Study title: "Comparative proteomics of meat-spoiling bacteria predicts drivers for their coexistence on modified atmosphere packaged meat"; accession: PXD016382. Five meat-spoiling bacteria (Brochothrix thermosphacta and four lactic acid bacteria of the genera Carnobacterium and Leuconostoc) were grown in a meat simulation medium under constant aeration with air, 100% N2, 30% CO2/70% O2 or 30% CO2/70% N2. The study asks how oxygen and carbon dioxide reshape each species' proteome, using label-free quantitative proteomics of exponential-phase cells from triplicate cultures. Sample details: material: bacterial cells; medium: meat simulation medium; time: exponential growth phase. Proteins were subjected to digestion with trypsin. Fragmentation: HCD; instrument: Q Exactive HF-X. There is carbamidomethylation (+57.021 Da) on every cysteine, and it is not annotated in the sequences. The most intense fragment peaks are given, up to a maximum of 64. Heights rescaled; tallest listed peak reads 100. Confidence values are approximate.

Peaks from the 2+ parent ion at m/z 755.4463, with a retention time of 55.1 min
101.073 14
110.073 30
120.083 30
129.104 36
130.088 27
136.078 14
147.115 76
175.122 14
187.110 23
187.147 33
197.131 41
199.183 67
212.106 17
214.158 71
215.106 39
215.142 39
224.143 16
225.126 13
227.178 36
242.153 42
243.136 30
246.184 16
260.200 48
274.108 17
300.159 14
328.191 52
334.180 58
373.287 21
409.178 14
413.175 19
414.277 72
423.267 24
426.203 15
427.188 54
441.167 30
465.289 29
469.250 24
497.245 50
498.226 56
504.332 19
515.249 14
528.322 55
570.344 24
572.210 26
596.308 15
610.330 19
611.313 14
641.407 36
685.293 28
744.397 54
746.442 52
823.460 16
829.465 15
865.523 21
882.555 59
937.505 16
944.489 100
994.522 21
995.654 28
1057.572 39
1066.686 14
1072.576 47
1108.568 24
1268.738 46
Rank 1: QLSDAIQLINPAVK [99%]
Bonds covered: 9 of 13 | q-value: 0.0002 | Measured neutral mass: 1508.878 Da
Fragment assignments: a1 101.073; y1-H2O 129.104; y1-NH3 130.088; y1 147.115; a2 214.158; b2-H2O 224.143; b2-NH3 225.126; b2 242.153; y2 246.184; internal-SDA 274.108; internal-DAI 300.159; y4 414.277; b4-H2O 426.203; b4-NH3 427.188; b5-H2O 497.245; b5-NH3 498.226; b5 515.249; y5 528.322; b6-H2O 610.330; b6-NH3 611.313; y6 641.407; precursor-H2O 2+ 746.442; y8-NH3 865.523; y8 882.555; y10 1066.686; y12 1268.738